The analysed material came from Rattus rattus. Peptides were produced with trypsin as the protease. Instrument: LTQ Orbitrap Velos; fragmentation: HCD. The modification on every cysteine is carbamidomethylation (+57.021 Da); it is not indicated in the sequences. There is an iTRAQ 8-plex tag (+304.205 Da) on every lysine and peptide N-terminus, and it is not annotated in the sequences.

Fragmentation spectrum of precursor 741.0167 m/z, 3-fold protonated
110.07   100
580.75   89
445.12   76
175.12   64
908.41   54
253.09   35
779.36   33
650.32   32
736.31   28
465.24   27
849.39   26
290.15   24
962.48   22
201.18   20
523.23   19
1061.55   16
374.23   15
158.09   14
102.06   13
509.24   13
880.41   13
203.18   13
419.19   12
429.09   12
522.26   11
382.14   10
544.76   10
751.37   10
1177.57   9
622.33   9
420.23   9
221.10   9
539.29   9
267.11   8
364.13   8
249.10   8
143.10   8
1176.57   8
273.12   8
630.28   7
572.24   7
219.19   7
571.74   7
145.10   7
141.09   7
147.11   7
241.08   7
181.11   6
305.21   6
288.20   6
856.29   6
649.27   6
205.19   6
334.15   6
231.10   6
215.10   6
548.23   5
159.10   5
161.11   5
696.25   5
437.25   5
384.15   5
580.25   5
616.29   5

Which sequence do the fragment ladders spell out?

The precursor is at m/z 741.0167, its charge is 3+, and its neutral mass is 2220.028 Da.

y ions, from the C-terminus, starting at water plus a proton (19.018):
y1 175.12: +156.10 = R
y2 290.15: +115.03 = D
y3 419.19: +129.04 = E
y4 548.23: +129.04 = E
y5 649.27: +101.04 = T
y6 736.31: +87.04 = S
y7 849.39: +113.08 = L/I
y8 962.48: +113.09 = L/I
y9 1061.55: +99.07 = V
y10 1176.57: +115.02 = D
What remains between the final y ion and the whole peptide (MH+)? 1044.47 = a gap, not read here

With a proton (1.007) as the starting point, the b ladder from the N-terminus reads:
b1 465.24: +464.23 = C(+57.02) with the terminal +304.21
b2 522.26: +57.02 = G
b3 650.32: +128.06 = Q
b4 779.36: +129.04 = E
b5 908.41: +129.05 = E

From b 908.41, y 1176.57 and the neutral mass: 137.06 = H

The assignment is CGQEEHDVLLSTEEDR, and calculation gives its mass as 2220.027 Da. The steps do not tell L from I, so the letters chosen there are not shown by the ladders.

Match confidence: 99%
Annotation: 102.06 is E immonium, 110.07 is H immonium, 158.09 is y1-NH3, 175.12 is y1, 215.10 is internal-DV, 231.10 is internal-TE, 249.10 is internal-EH-H2O, 253.09 is internal-HD, 267.11 is internal-EH, 273.12 is y2-NH3, 290.15 is y2, 305.21 is whole tag, 364.13 is internal-EHD-H2O, 382.14 is internal-EHD, 419.19 is y3, 437.25 is a1, 465.24 is b1, 522.26 is b2, 523.23 is b6^2+, 548.23 is y4, 571.74 is b7-H2O^2+, 572.24 is b7-NH3^2+, 580.75 is b7^2+, 622.33 is a3, 630.28 is b8^2+, 649.27 is y5, 650.32 is b3, 736.31 is y6, 751.37 is a4, 779.36 is b4, 849.39 is y7, 880.41 is a5, 908.41 is b5, 962.48 is y8, 1061.55 is y9, 1176.57 is y10, 1177.57 is y10 M+1